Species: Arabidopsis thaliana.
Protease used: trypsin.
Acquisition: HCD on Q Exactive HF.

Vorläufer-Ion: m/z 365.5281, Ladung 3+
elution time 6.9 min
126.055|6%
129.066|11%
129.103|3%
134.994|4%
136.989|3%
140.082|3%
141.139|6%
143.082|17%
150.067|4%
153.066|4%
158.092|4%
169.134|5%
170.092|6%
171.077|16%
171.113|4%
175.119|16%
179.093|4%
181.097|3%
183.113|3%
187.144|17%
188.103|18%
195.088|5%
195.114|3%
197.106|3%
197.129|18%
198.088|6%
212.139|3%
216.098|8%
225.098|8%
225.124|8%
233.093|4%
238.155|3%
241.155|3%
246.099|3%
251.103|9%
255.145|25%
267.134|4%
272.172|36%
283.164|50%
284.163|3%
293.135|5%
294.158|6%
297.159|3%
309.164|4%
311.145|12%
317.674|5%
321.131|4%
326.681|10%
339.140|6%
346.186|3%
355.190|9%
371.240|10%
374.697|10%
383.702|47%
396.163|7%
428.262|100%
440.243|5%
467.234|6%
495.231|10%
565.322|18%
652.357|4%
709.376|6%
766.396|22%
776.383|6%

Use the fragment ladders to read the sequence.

The precursor has m/z 365.5281 and charge 3+, which gives a neutral mass of 1093.562 Da.

Reading the y ions from the C-terminus, with water plus a proton (19.018) as the start:
y1 175.119: +156.101 = R
y2 272.172: +97.053 = P
y3 371.240: +99.068 = V
y4 428.262: +57.022 = G
y5 565.322: +137.060 = H
y6 652.357: +87.035 = S
y7 709.376: +57.019 = G
y8 766.396: +57.020 = G
Intact peptide (MH+) less the final y ion: 328.17 = an unread stretch

Result: (328.17 Da)GGSHGVPR, incomplete where a mass is shown.

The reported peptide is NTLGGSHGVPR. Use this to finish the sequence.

Gap 328.17 -> NTL (328.175)
Calculated mass 1093.563 Da; observed 1093.562 Da.

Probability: 99%
Ions assigned:
428.262 y4
283.164 y5++
383.702 y8++
272.172 y2
255.145 y2-NH3
766.396 y8
197.129 int VP
565.322 y5
188.103 a2
175.119 y1
371.240 y3
326.681 y6++
374.697 y8-H2O++
355.190 y7++
216.098 b2
225.098 int SH
198.088 b2-H2O
709.376 y7
339.140 int GGSH
294.158 int HGV
195.088 int HG
440.243 y9++
317.674 y6-H2O++
169.134 int VP-CO
158.092 y1-NH3
652.357 y6
171.113 int LG
346.186 y7-H2O++